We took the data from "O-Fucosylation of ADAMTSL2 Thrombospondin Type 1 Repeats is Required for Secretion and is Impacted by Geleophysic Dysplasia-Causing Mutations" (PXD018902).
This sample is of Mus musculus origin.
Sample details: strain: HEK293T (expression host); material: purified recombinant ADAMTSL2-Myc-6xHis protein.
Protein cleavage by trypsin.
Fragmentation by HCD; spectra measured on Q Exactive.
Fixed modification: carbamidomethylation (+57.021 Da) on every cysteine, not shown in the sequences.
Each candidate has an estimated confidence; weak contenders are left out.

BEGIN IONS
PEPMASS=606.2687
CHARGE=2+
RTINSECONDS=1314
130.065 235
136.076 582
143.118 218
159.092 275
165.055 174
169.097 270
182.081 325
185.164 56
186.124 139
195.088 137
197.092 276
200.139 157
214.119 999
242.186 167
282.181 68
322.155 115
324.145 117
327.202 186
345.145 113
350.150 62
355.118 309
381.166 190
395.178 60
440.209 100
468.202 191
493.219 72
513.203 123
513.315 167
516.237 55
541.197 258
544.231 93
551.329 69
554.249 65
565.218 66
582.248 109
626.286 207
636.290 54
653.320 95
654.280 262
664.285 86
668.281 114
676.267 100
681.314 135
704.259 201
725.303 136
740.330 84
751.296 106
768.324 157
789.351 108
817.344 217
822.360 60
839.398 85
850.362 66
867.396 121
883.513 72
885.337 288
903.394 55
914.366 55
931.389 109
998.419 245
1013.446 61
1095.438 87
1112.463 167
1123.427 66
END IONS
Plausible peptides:
1. VNLCGHWYY (prob. 0.99)
Modified residues: only the fixed ones
Cleavages seen: 8 of 8
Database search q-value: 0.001
Protein: ADAMTS-like protein 2 (Adamtsl2, Q7TSK7)
Protein positions: 936-944
Organism: Mus musculus
Observed mass: 1210.523 Da
Termini: one end was not made by the enzyme
Residues the ladder does not order: none
Annotation: 136.076 = immonium Y, 159.092 = immonium W, 182.081 = y1, 186.124 = a2, 195.088 = internal GH, 197.092 = b2-NH3, 214.119 = b2, 322.155 = internal WY-CO, 324.145 = internal HW, 327.202 = b3, 345.145 = y2, 350.150 = internal WY, 355.118 = internal CGH, 381.166 = internal GHW, 468.202 = internal LCGH, 541.197 = internal CGHW, 544.231 = internal GHWY, 653.320 = a6, 664.285 = b6-NH3, 668.281 = y4, 681.314 = b6, 725.303 = y5, 839.398 = a7, 850.362 = b7-NH3, 867.396 = b7, 885.337 = y6, 998.419 = y7, 1095.438 = y8-NH3, 1112.463 = y8